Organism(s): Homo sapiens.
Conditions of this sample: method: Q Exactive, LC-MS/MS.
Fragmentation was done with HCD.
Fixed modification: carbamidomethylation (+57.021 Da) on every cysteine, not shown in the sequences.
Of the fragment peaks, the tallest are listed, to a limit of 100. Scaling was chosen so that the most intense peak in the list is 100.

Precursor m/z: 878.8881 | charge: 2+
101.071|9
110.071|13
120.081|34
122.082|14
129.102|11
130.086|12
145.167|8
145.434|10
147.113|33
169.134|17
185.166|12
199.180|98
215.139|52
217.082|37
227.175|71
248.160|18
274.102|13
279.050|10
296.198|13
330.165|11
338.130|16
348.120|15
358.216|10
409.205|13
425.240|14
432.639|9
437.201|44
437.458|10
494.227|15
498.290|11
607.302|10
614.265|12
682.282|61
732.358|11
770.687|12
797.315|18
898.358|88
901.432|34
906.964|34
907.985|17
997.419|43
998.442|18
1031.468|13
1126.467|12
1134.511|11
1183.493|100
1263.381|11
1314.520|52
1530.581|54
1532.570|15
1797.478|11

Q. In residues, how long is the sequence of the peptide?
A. A total of 16 residues.

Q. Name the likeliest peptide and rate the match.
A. ILSEMGEVTDGMMDTK
ID confidence: 90%

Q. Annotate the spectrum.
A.
- y1+, 147.113
- y2+, 248.160
- y4+, 494.227
- y6+, 682.282
- y7+, 797.315
- y8+, 898.358
- y9+, 997.419
- y10+, 1126.467
- y11+, 1183.493
- y12+, 1314.520
- b2+, 227.175
- y1-H2O+, 129.102
- y1-NH3+, 130.086
- b3-H2O+, 296.198
- b4-H2O+, 425.240
- a2+, 199.180
- int(SE), 217.082
- int(TDG), 274.102
- int(LSE), 330.165
- int(SEM), 348.120